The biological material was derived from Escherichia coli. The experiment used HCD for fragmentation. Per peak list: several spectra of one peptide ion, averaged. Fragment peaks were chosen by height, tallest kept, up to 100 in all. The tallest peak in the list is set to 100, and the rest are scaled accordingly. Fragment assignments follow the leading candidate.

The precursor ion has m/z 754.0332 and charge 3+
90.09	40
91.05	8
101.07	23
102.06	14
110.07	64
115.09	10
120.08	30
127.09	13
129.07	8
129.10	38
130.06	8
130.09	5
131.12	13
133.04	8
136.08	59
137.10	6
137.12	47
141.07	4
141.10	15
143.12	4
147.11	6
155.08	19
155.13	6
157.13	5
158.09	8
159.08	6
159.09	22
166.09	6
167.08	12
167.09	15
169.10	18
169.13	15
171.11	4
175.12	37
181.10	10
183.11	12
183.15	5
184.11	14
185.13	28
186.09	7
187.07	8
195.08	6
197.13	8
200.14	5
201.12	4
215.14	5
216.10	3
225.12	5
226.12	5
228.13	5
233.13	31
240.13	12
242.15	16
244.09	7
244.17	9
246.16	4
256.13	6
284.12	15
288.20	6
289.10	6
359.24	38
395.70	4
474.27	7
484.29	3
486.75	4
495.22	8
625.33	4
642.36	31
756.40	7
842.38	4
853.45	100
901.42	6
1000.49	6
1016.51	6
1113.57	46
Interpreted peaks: 101.07 -> Q immonium, 102.06 -> E immonium, 133.04 -> C(cam) immonium, 136.08 -> Y immonium, 158.09 -> y1-NH3+, 175.12 -> y1+, 225.12 -> b2-NH3+, 242.15 -> b2+, 246.16 -> y2+, 284.12 -> internal PAD, 359.24 -> y3+, 474.27 -> y4+, 484.29 -> b4+, 495.22 -> internal PNPAD, 625.33 -> y6-NH3+, 642.36 -> y6+, 756.40 -> y7+, 853.45 -> y8+, 901.42 -> b7+, 1000.49 -> b8+, 1016.51 -> y9+, 1113.57 -> y10+
Peptide matches:
1. LQKNEC[Carbamidomethyl]QVM[Oxidation]PYPNPADIAR	99%
PTMs: carbamidomethylation on C6 and oxidation on M9; Calculated monoisotopic mass: 2259.0776 Da; Share of listed intensity explained: 41%; Bond coverage: 13 of 18; Protein match: Dipeptide-binding protein (dppA, P23847); Order taken from the database: L1-Q2, K3-N4, E5-Q7, P14-A15